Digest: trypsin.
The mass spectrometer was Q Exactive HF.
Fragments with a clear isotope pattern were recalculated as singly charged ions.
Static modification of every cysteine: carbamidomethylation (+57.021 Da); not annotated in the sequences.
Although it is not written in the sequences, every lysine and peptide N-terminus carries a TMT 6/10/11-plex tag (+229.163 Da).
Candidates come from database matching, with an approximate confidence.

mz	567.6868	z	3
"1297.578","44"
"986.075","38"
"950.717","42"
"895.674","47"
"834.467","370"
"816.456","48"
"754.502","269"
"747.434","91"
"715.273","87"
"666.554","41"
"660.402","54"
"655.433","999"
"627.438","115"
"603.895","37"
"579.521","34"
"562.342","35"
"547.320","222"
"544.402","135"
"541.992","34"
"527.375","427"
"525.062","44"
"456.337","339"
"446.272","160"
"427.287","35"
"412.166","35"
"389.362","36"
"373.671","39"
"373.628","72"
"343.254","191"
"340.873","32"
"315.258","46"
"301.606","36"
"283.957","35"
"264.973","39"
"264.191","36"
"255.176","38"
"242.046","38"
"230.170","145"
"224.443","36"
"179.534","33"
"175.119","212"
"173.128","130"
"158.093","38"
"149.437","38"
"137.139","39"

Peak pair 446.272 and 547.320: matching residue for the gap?
Gap 101.048: threonine (T), residue mass 101.048.

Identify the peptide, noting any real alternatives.
LIAQIVSSITASLR [98%]

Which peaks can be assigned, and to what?
y1: 175.119
y4: 446.272
y5: 547.320
y6: 660.402
y7: 747.434
y8: 834.467
b1: 343.254
b2: 456.337
b3: 527.375
b4: 655.433
y1-NH3: 158.093
y8-H2O: 816.456
a1: 315.258
a4: 627.438
whole tag: 230.170

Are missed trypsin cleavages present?
No.

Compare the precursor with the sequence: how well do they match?
Against the calculated m/z of 567.6872, the error is -0.8 ppm.

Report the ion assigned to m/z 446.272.
At m/z 446.272: y4, corresponding to the last 4 residues (ASLR), charge 1+.